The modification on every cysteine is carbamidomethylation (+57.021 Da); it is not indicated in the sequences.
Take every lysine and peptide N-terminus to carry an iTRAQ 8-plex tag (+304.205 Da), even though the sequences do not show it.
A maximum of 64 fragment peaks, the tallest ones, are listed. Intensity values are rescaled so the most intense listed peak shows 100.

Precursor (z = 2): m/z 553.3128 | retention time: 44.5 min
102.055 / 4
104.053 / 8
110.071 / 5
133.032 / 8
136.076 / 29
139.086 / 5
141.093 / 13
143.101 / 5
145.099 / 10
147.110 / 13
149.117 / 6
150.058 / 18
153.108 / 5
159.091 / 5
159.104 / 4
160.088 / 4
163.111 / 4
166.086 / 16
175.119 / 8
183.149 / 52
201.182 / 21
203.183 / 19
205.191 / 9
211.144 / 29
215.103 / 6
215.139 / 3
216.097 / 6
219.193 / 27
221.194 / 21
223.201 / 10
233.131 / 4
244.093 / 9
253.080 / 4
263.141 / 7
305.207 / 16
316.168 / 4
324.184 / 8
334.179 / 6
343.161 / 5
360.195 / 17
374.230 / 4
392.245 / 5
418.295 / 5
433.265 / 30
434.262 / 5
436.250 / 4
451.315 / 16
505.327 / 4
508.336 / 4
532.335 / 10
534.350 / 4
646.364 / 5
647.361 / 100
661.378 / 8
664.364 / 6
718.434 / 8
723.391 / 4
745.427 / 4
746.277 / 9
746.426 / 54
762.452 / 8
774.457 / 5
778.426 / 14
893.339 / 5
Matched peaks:
ion	m/z
y1	150.058
y2	263.141
y3	360.195
b1	433.265
b2	532.335
b3	647.361
b4	746.426
a4	718.434
imm(M)	104.053
whole tag	305.207
Candidate sequences:
* QVDVPIM	98%
Modifications: only the fixed ones
Elemental formula: C42[13C]7H84N11[15N]O14S
Calculated monoisotopic mass: 1104.6156 Da
Error: -4.1 ppm
Cleavages seen: 6 of 6
Neutral mass: 1104.611 Da

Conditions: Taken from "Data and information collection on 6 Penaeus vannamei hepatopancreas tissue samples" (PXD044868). Origin (species): Penaeus vannamei. Protease for the digest: trypsin. Measured on Q Exactive HF.